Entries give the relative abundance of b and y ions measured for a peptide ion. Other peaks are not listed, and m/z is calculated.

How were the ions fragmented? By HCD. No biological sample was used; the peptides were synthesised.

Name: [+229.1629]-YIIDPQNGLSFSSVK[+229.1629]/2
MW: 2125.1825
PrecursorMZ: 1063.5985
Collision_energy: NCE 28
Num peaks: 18
376.276 14 y1
393.234 11 b1
475.344 3 y2
506.318 15 b2
562.376 4 y3
619.402 16 b3
649.408 6 y4
696.888 3 y11++
734.429 100 b4
796.477 2 y5
883.509 7 y6
1053.614 4 y8
1167.657 3 y9
1243.688 4 b9
1392.768 65 y11
1477.789 2 b11
1507.795 11 y12
1620.879 4 y13

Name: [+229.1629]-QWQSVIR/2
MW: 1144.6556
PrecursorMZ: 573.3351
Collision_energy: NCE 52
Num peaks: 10
175.119 89 y1
288.203 12 y2
358.229 100 b1
387.271 5 y3
474.303 6 y4
544.308 32 b2
602.362 3 y5
672.367 28 b3
759.399 10 b4
788.441 3 y6

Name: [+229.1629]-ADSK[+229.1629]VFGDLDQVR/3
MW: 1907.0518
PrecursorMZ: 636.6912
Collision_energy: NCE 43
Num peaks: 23
175.119 79 y1
274.187 10 y2
301.207 18 b1
402.246 100 y3
416.234 53 b2
430.766 28 b4++
480.300 24 b5++
503.266 8 b3
517.273 5 y4
553.834 9 b6++
582.345 6 b7++
630.357 47 y5
639.858 56 b8++
696.400 4 b9++
703.404 7 y10++
745.384 3 y6
746.920 10 y11++
753.914 26 b10++
802.405 8 y7
817.943 3 b11++
867.477 3 b12++
949.474 9 y8
1048.542 5 y9

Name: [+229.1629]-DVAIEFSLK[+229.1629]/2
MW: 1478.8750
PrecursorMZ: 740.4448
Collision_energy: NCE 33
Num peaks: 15
345.197 100 b1
376.276 83 y1
444.266 66 b2
489.360 23 y2
515.303 63 b3
576.392 33 y3
628.387 57 b4
723.460 43 y4
757.429 60 b5
852.503 62 y5
904.498 28 b6
965.587 34 y6
991.530 24 b7
1036.624 38 y7
1135.692 37 y8

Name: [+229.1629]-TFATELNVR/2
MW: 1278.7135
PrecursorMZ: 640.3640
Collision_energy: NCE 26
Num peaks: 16
175.119 59 y1
274.187 8 y2
331.218 46 b1
388.230 4 y3
478.286 21 b2
501.314 79 y4
549.323 19 b3
630.357 6 y5
650.371 16 b4
731.405 17 y6
779.414 100 b5
802.442 28 y7
892.498 30 b6
949.510 52 y8
1006.541 46 b7
1105.609 33 b8

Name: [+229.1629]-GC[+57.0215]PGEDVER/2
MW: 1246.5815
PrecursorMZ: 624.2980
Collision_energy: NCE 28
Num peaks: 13
175.119 59 y1
287.192 9 b1
304.162 3 y2
403.230 95 y3
447.222 37 b2
518.257 22 y4
601.297 4 b4
730.339 21 b5
801.374 22 y7
845.366 100 b6
944.435 12 b7
961.404 4 y8
1073.477 35 b8

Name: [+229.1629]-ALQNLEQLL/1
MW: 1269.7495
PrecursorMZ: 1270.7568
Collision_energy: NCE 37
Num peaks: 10
132.102 1 y1
245.186 1 y2
301.207 92 b1
414.291 74 b2
542.350 76 b3
656.393 100 b4
769.477 34 b5
898.520 42 b6
1026.578 20 b7
1139.662 3 b8

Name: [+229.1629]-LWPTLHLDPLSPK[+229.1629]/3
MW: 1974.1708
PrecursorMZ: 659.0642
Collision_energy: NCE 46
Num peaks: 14
237.168 3 y2++
343.254 93 b1
376.276 48 y1
473.328 100 y2
489.292 2 b6++
529.334 89 b2
560.361 31 y3
603.348 2 b8++
626.386 6 b3
673.445 6 y4
727.434 43 b4
770.497 17 y5
840.518 21 b5
885.524 2 y6